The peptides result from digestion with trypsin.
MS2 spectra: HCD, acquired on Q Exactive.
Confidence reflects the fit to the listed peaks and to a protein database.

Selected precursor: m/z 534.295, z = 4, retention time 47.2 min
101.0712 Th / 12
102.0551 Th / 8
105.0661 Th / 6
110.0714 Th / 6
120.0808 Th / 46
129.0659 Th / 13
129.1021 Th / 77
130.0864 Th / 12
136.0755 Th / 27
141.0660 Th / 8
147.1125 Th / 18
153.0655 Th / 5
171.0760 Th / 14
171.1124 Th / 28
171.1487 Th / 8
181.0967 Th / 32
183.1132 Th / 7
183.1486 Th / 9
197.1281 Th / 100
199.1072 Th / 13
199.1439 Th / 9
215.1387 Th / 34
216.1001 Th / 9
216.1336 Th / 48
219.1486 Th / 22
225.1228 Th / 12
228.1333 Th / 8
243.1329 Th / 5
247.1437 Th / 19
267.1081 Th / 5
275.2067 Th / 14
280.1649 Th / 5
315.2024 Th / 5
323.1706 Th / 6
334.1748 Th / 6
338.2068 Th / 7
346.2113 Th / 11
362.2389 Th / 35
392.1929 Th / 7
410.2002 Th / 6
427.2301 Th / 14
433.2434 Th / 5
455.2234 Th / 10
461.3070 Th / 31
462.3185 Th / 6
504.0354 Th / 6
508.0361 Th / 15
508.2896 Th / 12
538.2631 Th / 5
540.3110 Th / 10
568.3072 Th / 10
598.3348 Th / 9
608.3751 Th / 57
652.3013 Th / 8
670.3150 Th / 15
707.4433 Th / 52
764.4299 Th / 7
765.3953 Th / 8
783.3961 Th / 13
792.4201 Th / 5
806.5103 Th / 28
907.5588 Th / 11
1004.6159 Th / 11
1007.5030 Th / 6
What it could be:
  ELLNSMNISQPTVVFVSKK (0.99)
Theoretical neutral mass: 2133.1504 Da | Matched intensity: 47% | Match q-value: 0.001 | Residues whose order the peaks leave open: E1-L2, L3-Q10
Explained peaks: {"147.1125": "y1", "275.2067": "y2", "362.2389": "y3", "461.3070": "y4", "608.3751": "y5", "707.4433": "y6", "806.5103": "y7", "907.5588": "y8", "1004.6159": "y9", "243.1329": "b2", "129.1021": "y1-H2O", "130.0864": "y1-NH3", "225.1228": "b2-H2O", "338.2068": "b3-H2O", "670.3150": "b6-H2O", "102.0551": "a1", "215.1387": "a2", "315.2024": "int(VSK)", "334.1748": "int(FVS)", "346.2113": "int(VVF)", "433.2434": "int(VFVS)", "101.0712": "immonium Q", "120.0808": "immonium F"}